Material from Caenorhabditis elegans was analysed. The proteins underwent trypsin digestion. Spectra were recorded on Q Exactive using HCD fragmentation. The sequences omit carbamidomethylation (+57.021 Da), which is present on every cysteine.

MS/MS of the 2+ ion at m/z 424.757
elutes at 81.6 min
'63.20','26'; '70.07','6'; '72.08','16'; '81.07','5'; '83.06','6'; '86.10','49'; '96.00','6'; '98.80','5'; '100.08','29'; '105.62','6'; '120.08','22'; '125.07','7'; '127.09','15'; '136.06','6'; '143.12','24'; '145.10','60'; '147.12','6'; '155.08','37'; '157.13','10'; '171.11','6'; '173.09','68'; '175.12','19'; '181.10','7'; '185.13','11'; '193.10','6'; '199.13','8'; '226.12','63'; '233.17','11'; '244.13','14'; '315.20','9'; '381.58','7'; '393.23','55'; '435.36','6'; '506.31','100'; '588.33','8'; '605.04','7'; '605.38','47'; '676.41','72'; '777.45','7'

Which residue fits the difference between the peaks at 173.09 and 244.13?
For a gap of 71.04, the match is alanine (A), with residue mass 71.04.

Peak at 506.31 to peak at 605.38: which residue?
The distance between the peaks is 99.07, which fits the residue mass of valine (V), 99.07.

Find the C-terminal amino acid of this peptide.
R, that is, arginine.

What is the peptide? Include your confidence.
{"ATAVLFAR": "confident"}

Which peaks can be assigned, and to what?
506.31 y4, 676.41 y6, 173.09 b2, 226.12 b3-H2O, 145.10 a2, 393.23 y3, 86.10 L/I immonium, 605.38 y5, 155.08 b2-H2O, 143.12 int. AV-CO, 120.08 F immonium, 175.12 y1, 72.08 V immonium, 244.13 b3, 171.11 int. AV

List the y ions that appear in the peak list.
y1, y3, y4, y5 and y6.

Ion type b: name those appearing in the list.
b2 and b3.

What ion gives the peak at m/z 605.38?
m/z 605.38 is identified as y5, representing the last 5 residues (VLFAR), charge 1+.